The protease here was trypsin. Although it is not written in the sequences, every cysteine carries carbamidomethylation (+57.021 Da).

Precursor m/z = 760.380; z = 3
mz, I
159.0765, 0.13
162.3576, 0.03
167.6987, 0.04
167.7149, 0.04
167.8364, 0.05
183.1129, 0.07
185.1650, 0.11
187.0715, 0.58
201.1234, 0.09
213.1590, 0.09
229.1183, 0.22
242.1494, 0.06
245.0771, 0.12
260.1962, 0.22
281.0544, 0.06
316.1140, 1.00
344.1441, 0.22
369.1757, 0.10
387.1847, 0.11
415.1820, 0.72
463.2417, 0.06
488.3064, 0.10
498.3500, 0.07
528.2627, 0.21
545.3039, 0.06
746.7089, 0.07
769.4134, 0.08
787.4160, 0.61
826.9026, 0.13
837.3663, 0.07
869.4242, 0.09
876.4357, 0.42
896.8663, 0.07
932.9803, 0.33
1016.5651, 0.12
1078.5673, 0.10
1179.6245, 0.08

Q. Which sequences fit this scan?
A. ADEVIVDDDKYTKPSDEVLK
Est. probability: 99%
Not ruled out: nothing close

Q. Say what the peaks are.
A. a2 (159.0765), int VI-CO (185.1650), b2 (187.0715), int EV-CO (201.1234), int VI (213.1590), int EV (229.1183), int DE (245.0771), y2 (260.1962), b3 (316.1140), int DEV (344.1441), a4 (387.1847), b4 (415.1820), y4 (488.3064), b5 (528.2627), y7-H2O (769.4134), y7 (787.4160), y14(2+) (826.9026), y15(2+) (876.4357), y16(2+) (932.9803), y9 (1016.5651), y10 (1179.6245)

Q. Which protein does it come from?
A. Peptide methionine sulfoxide reductase MsrA/MsrB (msrAB, O25011, Helicobacter pylori), residues 191 to 210.

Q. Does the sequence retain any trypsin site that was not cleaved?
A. Missed sites: 1, after K10.